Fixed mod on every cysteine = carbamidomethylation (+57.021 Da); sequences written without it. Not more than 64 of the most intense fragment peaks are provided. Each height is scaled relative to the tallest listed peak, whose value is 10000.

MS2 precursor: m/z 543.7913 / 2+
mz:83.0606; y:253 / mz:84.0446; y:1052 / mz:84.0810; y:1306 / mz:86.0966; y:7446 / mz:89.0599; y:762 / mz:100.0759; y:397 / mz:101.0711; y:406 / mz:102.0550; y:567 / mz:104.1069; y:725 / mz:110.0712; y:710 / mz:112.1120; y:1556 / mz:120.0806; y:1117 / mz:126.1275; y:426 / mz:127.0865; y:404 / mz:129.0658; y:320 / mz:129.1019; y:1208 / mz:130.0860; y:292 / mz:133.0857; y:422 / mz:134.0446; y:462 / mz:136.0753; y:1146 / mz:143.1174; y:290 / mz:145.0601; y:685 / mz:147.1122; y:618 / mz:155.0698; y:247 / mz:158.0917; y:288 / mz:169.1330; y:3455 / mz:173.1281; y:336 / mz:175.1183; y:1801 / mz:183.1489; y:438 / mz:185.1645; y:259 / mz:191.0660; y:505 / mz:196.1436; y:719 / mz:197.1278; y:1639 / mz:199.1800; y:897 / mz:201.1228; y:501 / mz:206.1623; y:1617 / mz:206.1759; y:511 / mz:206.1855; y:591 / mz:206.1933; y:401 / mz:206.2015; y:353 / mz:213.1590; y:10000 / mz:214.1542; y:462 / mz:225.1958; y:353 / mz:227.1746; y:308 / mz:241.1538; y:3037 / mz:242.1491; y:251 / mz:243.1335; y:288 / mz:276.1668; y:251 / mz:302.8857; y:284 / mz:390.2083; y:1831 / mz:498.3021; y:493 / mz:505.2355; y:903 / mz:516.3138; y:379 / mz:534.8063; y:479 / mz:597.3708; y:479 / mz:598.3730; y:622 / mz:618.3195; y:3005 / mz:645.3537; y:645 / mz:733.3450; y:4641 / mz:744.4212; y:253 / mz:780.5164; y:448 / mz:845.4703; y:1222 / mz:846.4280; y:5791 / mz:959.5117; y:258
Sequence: (+26)-TLLDIDNTR
How sure: 80%
Other possibilities: nothing close
Peak assignments:
- immonium L/I, 86.0966
- a1, 100.0759
- y1-NH3, 158.0917
- y1, 175.1183
- int(LL-CO), 199.1800
- a2, 213.1590
- int(LL), 227.1746
- b2, 241.1538
- y2, 276.1668
- y3, 390.2083
- y4, 505.2355
- y5, 618.3195
- y6, 733.3450
- y7, 846.4280
- y8, 959.5117

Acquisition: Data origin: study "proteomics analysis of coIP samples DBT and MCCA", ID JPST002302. The sample analysed here came from Mus musculus. Recorded for this sample: treatment: anti-MCCA antibody pull-down. Proteolysis was carried out with trypsin. For these measurements the instrument was Q Exactive and fragmentation was done by HCD.